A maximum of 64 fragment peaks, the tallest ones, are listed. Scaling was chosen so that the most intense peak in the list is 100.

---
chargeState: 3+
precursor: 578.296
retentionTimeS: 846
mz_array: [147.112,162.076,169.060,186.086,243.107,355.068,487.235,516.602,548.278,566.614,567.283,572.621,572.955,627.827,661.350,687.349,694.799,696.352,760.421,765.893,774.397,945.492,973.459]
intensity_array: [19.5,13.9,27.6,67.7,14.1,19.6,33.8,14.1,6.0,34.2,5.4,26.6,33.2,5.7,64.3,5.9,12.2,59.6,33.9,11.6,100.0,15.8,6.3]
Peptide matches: {"GQGVHHTAGQVGKEAEK": "99%"}
Chemical formula: C72H117N25O25 | Intensity explained: 86% | Bond coverage: 8 of 16 | Peptide ends: one end was not made by the enzyme
Annotated peaks: [(147.112, "y_1"), (169.060, "b_2-NH3"), (186.086, "b_2"), (243.107, "b_3"), (487.235, "b_10++"), (516.602, "y_15+++"), (572.621, "p-NH3+++"), (572.955, "p-NH3+++ M+1"), (627.827, "y_12++"), (661.350, "y_6"), (687.349, "y_13-H2O++"), (696.352, "y_13++"), (760.421, "y_7"), (765.893, "y_15-NH3++"), (774.397, "y_15++"), (945.492, "y_9"), (973.459, "b_10")]

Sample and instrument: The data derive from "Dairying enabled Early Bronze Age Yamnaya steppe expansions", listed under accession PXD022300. Conditions of this sample: organism: Homo sapiens; material: dental calculus (ancient). The proteins were cleaved with trypsin. Measurements were performed with Q Exactive HF as the instrument.